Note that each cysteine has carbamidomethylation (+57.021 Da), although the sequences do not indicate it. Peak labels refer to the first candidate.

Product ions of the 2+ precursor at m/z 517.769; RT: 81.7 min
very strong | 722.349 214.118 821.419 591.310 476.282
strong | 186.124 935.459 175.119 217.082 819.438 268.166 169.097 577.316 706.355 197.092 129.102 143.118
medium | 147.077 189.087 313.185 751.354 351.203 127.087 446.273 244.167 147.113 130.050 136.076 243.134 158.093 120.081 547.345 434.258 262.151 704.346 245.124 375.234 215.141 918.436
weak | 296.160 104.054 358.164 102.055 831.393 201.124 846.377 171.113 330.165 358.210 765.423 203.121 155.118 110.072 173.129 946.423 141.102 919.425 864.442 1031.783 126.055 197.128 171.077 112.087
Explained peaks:
175.119  y1
262.151  y2
375.234  y3
476.282  y4
591.310  y5
296.160  y5²⁺
722.349  y6
821.419  y7
935.459  y8
214.118  b2
313.185  b3
158.093  y1-NH3
245.124  y2-NH3
358.210  y3-NH3
918.436  y8-NH3
197.092  b2-NH3
186.124  a2
173.129  LS-CO internal
189.087  DT-CO internal
201.124  LS internal
217.082  DT internal
330.165  DTL internal
104.054  imm M
112.087  imm R-NH3
Call: VNVMDTLSR 99%
Formula: C42H75N13O15S; Matched intensity: 64%; Backbone bonds with an ion: 8 of 8; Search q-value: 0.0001; Measured neutral mass: 1033.523 Da

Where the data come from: The enzyme used for digestion was trypsin. Spectrometer: Q Exactive.